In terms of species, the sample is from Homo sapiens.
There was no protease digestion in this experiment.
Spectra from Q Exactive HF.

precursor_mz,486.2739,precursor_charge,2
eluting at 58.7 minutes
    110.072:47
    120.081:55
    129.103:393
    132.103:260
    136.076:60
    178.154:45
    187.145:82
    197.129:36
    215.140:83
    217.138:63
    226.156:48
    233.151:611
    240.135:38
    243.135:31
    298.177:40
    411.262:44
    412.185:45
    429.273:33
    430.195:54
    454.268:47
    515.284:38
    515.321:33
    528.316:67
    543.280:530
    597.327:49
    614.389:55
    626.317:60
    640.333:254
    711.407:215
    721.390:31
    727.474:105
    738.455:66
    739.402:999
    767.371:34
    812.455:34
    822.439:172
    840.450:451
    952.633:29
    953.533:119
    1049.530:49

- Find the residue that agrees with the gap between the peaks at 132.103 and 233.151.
  The gap equals 101.048 and corresponds to threonine (T), which has a residue mass of 101.048.

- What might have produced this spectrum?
  - KEGDLPVTI [high, 99%]

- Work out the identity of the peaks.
  739.402 [b7]; 233.151 [y2]; 543.280 [b5]; 840.450 [b8]; 132.103 [y1]; 640.333 [b6]; 711.407 [a7]; 822.439 [b8-H2O]; 215.140 [y2-H2O]; 430.195 [b4]; 412.185 [b4-H2O]; 411.262 [y4-H2O]; 298.177 [internal-PVT]; 515.284 [a5]; 240.135 [b2-H2O]; 197.129 [internal-PV]; 812.455 [a8]; 429.273 [y4]; 721.390 [b7-H2O]